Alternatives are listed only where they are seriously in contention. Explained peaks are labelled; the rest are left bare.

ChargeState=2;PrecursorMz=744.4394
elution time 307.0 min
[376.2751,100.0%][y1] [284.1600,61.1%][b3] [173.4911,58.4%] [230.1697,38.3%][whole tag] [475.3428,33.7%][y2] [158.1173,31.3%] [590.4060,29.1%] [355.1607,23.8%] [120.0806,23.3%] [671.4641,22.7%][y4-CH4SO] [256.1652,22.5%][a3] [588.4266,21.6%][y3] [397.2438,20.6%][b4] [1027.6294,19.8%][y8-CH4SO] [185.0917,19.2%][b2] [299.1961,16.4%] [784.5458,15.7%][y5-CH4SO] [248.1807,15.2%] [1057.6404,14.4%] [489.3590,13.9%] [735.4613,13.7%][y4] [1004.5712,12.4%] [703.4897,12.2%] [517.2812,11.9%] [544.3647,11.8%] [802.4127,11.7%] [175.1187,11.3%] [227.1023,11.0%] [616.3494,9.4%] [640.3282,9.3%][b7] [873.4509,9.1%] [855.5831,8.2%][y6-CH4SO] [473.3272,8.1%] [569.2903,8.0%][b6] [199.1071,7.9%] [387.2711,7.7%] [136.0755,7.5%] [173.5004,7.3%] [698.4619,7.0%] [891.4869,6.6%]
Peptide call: (+42.01)-AAVLGDALM(+15.99)LVK(+229.16), probability 99%
Mods: acetylation on the N-terminus, oxidation on M9 and a TMT 6/10/11-plex tag on K12
Precursor mass error: +0.7 ppm
Backbone bonds with an ion: 9 of 11
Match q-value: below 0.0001
Residues the ladder does not order: A1-A2, G5-D6

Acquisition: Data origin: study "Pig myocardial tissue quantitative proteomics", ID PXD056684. Sampled organism(s): Sus scrofa domesticus. Sample details: strain: Large White; material: myocardial tissue. Enzyme: trypsin. Instrument and fragmentation method: Orbitrap Fusion, HCD.